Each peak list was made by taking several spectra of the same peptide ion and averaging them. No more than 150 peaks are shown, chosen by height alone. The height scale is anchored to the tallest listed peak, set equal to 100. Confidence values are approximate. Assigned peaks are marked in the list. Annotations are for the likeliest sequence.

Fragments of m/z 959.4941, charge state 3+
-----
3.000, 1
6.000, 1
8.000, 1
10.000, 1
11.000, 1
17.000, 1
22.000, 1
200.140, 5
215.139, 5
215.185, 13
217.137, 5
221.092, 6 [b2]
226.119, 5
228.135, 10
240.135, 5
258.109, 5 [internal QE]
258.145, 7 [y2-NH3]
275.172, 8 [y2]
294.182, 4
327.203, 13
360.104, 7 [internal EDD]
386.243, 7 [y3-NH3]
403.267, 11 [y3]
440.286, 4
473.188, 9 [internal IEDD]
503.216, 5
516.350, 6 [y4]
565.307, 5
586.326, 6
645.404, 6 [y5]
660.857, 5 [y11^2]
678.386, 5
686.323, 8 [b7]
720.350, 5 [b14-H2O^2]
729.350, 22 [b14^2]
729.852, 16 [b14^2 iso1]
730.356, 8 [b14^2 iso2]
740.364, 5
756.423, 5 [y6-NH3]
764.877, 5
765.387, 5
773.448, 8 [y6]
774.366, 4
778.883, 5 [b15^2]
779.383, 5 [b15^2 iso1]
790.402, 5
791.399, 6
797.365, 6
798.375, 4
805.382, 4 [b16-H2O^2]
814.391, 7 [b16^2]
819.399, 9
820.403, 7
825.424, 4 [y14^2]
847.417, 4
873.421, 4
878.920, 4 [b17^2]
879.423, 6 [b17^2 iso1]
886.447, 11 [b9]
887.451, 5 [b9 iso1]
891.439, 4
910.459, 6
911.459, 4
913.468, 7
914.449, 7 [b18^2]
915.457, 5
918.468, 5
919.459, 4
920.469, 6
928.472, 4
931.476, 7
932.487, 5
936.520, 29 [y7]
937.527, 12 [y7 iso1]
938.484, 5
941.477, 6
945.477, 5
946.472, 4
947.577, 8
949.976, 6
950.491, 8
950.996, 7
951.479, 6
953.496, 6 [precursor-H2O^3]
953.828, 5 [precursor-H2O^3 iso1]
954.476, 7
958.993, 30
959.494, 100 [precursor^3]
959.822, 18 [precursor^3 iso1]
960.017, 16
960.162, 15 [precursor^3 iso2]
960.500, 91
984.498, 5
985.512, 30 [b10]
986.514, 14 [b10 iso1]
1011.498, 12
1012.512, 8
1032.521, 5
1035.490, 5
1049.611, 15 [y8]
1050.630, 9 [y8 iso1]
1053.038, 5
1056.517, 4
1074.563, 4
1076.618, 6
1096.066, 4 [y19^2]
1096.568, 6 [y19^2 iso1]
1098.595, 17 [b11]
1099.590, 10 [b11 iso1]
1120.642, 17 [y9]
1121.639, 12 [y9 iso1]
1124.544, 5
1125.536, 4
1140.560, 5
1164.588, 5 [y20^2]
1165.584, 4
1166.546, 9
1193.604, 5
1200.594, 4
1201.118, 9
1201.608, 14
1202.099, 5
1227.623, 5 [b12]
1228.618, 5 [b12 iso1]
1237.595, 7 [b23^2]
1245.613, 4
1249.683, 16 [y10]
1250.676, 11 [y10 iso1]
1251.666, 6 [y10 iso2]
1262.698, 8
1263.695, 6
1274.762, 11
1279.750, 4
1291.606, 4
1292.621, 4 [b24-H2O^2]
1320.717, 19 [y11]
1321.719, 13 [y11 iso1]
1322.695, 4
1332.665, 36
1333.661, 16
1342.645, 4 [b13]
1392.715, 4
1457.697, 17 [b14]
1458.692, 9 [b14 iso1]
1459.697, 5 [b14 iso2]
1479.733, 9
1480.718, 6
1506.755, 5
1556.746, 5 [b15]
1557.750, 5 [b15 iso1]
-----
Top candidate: YGLSAGHSLVIEDDVAEALYQELKQK [confident]
Elemental formula: C128H202N32O43
Explained intensity: 51%
Bonds covered: 19 of 25
Source protein: Guanosine-inosine kinase (gsk, P0AEW6)
Protein's organism: Escherichia coli

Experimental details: The sample analysed here came from Escherichia coli. Note that fragmentation was by HCD.